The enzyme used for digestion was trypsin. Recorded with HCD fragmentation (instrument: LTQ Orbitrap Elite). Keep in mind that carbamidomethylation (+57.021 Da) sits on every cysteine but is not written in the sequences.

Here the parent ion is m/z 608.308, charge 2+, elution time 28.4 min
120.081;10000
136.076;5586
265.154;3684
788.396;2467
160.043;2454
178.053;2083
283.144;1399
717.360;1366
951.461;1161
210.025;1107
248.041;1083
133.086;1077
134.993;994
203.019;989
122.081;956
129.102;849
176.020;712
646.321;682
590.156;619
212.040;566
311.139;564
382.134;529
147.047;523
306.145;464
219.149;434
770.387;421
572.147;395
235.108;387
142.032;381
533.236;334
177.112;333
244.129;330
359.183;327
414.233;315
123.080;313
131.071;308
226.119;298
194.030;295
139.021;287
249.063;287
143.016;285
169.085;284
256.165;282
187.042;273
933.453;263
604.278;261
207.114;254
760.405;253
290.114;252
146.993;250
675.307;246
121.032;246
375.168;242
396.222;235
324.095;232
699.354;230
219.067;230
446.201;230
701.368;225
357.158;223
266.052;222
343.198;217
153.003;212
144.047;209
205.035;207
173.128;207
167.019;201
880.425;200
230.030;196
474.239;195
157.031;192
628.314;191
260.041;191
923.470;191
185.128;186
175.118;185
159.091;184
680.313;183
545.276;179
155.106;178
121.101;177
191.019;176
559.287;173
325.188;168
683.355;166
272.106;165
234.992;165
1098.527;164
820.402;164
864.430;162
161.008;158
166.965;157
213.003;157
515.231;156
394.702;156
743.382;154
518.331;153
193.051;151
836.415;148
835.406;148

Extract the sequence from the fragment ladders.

Given a precursor m/z of 608.308 and a charge of 2+, the neutral mass equals 1214.601 Da.

b ladder as read from the N-terminus, with a proton (1.007) as the base:
b2 244.129: +243.122 = a gap that may be D + K, or R + S (this step gives no order)
b3 375.168: +131.039 = M
b5 533.236: +158.068 = a gap that may be A + S, or G + T (this step gives no order)
b6 646.321: +113.085 = L/I
b7 717.360: +71.039 = A
b8 788.396: +71.036 = A
b9 951.461: +163.065 = Y
b10 1098.527: +147.066 = F
What is left from the last b ion to MH+ less water: 99.07 = V

These singly charged ions give only part of the sequence: [gap 243.122]M[gap 158.068]LAAYFV. Leu and Ile weigh the same, so both are written L.

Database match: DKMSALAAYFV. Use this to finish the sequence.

243.122 = DK (calculated 243.122)
158.068 = SA (calculated 158.069)
The peptide's calculated mass is 1214.601 Da.

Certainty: 0.99
Fragment assignments:
| m/z | ion |
|---|---|
| 120.081 | F immonium |
| 136.076 | Y immonium |
| 265.154 | y2 |
| 788.396 | b8 |
| 283.144 | int. YF-CO |
| 717.360 | b7 |
| 951.461 | b9 |
| 646.321 | b6 |
| 311.139 | int. YF |
| 306.145 | int. AAY |
| 770.387 | b8-H2O |
| 235.108 | int. AY |
| 533.236 | b5 |
| 244.129 | b2 |
| 359.183 | b7++ |
| 226.119 | b2-H2O |
| 256.165 | int. ALA |
| 933.453 | b9-H2O |
| 207.114 | int. AY-CO |
| 760.405 | a8 |
| 290.114 | int. MSA |
| 375.168 | b3 |
| 699.354 | b7-H2O |
| 357.158 | b3-H2O |
| 343.198 | int. SALA |
| 628.314 | b6-H2O |
| 923.470 | a9 |
| 185.128 | int. AL |
| 272.106 | int. MSA-H2O |
| 1098.527 | b10 |
| 515.231 | b5-H2O |
| 394.702 | b8++ |